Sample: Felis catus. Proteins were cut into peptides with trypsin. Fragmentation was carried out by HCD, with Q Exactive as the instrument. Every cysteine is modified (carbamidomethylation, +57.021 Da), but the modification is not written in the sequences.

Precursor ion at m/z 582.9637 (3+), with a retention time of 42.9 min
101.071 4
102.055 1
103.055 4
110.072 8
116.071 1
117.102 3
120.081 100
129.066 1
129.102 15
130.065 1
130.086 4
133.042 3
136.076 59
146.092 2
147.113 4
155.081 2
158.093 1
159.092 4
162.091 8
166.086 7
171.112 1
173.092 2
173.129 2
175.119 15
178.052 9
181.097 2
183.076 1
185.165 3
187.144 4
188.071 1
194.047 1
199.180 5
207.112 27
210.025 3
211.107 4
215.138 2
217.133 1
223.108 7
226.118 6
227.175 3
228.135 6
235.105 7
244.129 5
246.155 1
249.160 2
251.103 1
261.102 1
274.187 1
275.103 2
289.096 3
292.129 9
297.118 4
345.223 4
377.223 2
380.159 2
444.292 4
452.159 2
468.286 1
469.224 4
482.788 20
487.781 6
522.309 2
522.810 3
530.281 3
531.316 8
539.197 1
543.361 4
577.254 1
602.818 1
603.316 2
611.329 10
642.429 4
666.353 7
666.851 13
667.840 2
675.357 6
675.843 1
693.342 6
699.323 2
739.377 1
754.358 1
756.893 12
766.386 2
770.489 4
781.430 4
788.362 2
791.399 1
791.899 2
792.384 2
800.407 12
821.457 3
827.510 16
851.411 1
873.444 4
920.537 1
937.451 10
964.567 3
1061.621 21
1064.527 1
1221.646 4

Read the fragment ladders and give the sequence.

The precursor ion at m/z 582.9637 carries charge 3+, so its neutral mass is 1745.869 Da.

The y series is read from the C-terminus and starts from water plus a proton (19.018):
y1 175.119: +156.101 = R
y2 274.187: +99.068 = V
y3 345.223: +71.036 = A
y4 444.292: +99.069 = V
y5 543.361: +99.069 = V
y6 642.429: +99.068 = V
y7 770.489: +128.060 = Q
y8 827.510: +57.021 = G
y9 964.567: +137.057 = H
y10 1061.621: +97.054 = P
y11 1221.646: +160.025 = C(+57.02)
Final y -> MH+: 525.23 = an unassigned stretch

Combined: <gap 525.23>CPHGQVVVAVR. These steps give only the mass of each gap.

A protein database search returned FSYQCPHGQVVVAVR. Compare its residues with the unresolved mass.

FSYQ accounts for the 525.23 gap (calc. 525.222).
Whole peptide: calculated 1745.867 Da, measured 1745.869.

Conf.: near certain
Peak labels: Imm-Q (101.071); Imm-H (110.072); Imm-F (120.081); Imm-C(cam) (133.042); Imm-Y (136.076); y(1)-NH3 (158.093); VA internal (171.112); y(1) (175.119); a(2) (207.112); SY-CO internal (223.108); QV internal (228.135); b(2) (235.105); SY internal (251.103); QC-CO internal (261.102); y(2) (274.187); QC internal (289.096); YQ internal (292.129); y(3) (345.223); b(3)-H2O (380.159); y(4) (444.292); YQC internal (452.159); y(9)^2 (482.788); y(10)^2 (531.316); y(5) (543.361); y(11)-NH3^2 (602.818); y(11)-NH3^2+i (603.316); y(11)^2 (611.329); y(6) (642.429); y(12)-NH3^2 (666.851); y(12)^2 (675.357); y(13)^2 (756.893); y(7) (770.489); y(14)-H2O^2 (791.399); y(14)-NH3^2 (791.899); y(14)^2 (800.407); y(8) (827.510); y(9) (964.567); y(10) (1061.621); y(11) (1221.646)